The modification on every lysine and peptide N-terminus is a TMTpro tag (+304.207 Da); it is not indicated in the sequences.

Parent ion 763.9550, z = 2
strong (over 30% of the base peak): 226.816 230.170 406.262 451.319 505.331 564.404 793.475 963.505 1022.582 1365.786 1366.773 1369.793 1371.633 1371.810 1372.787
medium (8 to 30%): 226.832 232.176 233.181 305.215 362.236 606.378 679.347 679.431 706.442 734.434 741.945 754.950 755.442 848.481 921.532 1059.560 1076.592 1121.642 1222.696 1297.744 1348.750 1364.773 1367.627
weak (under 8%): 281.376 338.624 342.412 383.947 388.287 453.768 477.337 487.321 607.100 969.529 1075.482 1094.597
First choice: TVTQNDLK
How sure: confident
Lower-ranked matches: nothing close
Modifications: only the fixed ones
Bonds covered: 7 of 7
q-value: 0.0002
From protein: Alkyl hydroperoxide reductase C (ahpC, Q6MK92)
Location: 24-31
Taxon: Bdellovibrio bacteriovorus
What each peak is:
963.505  b6
564.404  y2
451.319  y1
406.262  b1
505.331  b2
1022.582  y6
793.475  y4
1076.592  b7
734.434  b4
606.378  b3
755.442  p-NH3 2+
921.532  y5
679.431  y3
305.215  tag ion
1121.642  y7
848.481  b5
754.950  p-H2O 2+
706.442  a4
1059.560  b7-NH3
477.337  a2
487.321  b2-H2O

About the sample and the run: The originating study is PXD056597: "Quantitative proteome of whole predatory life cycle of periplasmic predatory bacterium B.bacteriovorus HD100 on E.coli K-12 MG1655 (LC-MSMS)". The sample was sourced from Bdellovibrio bacteriovorus HD100. The sample: strain: HD100 and K-12 MG1655; material: cell pellet; genotype: wild type; medium: Ca/HEPES buffer. The protease used was trypsin. For these measurements the instrument was Orbitrap Fusion Lumos.